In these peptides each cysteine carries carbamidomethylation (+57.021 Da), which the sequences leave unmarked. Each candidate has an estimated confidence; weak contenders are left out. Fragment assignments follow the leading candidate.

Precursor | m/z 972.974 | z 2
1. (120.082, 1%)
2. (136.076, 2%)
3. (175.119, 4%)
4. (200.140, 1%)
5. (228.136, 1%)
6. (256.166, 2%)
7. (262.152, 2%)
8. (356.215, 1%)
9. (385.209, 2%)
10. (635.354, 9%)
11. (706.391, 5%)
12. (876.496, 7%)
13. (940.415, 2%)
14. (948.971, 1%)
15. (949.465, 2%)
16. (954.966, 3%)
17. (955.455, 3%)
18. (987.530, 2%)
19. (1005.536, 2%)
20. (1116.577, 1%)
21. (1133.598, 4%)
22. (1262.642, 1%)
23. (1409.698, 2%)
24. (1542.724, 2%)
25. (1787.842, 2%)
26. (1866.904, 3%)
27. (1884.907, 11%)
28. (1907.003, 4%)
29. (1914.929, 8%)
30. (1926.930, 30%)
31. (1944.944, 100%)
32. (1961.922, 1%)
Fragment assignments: y1 +R 175.119; y2 +S 262.152; y5 +PYL 635.354; y6 +A 706.391; y8 +GL 876.496; y9 +E 1005.536; y10 +Q 1133.598; y11 +E 1262.642; y12 +F 1409.698; b3 +AAL 256.166; b8 940.415; y9-H2O 987.530; y10-NH3 1116.577; parent 1944.944; immonium F 120.082; immonium Y 136.076
Ranked matches:
1) AALELFEQEGLAPYLSR + a calcium ion in place of two protons (+37.947 Da) (site open) | 0.90
Taxon: Escherichia coli

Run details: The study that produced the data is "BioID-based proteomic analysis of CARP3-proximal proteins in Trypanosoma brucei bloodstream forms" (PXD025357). The sample was obtained from Trypanosoma brucei. The sample: material: cells; time: bloodstream form. Proteins were digested with trypsin. Which instrument? Q Exactive. These are deconvoluted peaks, so an ion of higher charge, the precursor included, can appear at its 1+ m/z.